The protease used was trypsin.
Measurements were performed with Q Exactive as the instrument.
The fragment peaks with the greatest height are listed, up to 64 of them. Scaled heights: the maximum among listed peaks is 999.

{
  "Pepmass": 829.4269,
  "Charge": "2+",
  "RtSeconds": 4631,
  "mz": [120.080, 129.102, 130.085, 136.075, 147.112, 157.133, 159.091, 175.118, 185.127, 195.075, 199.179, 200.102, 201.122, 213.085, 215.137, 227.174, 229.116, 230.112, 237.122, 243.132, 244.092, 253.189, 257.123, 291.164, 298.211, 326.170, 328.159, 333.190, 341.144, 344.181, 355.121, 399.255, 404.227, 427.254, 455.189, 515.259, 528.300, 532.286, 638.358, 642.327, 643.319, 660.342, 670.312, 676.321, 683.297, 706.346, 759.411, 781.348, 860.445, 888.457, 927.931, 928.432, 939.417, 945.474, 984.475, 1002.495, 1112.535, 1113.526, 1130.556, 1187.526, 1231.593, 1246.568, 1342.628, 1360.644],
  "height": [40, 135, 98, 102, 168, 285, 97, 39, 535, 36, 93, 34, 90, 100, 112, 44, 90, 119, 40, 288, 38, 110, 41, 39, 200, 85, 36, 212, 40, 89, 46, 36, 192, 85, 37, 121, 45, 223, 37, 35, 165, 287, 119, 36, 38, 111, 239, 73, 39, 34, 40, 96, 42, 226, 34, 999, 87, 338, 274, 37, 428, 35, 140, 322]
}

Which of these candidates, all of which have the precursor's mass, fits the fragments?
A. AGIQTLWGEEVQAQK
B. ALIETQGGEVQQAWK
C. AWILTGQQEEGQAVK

Result: B, ALIETQGGEVQQAWK. Looking at matched b and y ions, we get 2 for A, 16 for B and 2 for C.

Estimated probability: 0.99
Fragment matches: [(129.102, "y1-H2O"), (130.085, "y1-NH3"), (147.112, "y1"), (157.133, "a2"), (159.091, "imm. W"), (185.127, "b2"), (199.179, "int(LI-CO)"), (200.102, "int(QA)"), (201.122, "int(EV-CO)"), (215.137, "int(IE-CO)"), (227.174, "int(LI)"), (229.116, "int(EV)"), (230.112, "int(TQ)"), (243.132, "int(IE)"), (244.092, "int(GGE)"), (257.123, "int(QQ)"), (298.211, "b3"), (326.170, "int(IET-H2O)"), (328.159, "int(QQA)"), (333.190, "y2"), (344.181, "int(IET)"), (404.227, "y3"), (427.254, "b4"), (515.259, "y4-NH3"), (528.300, "b5"), (532.286, "y4"), (643.319, "y5-NH3"), (660.342, "y5"), (759.411, "y6"), (888.457, "y7"), (945.474, "y8"), (1002.495, "y9"), (1112.535, "y10-H2O"), (1113.526, "y10-NH3"), (1130.556, "y10"), (1231.593, "y11"), (1342.628, "y12-H2O"), (1360.644, "y12")]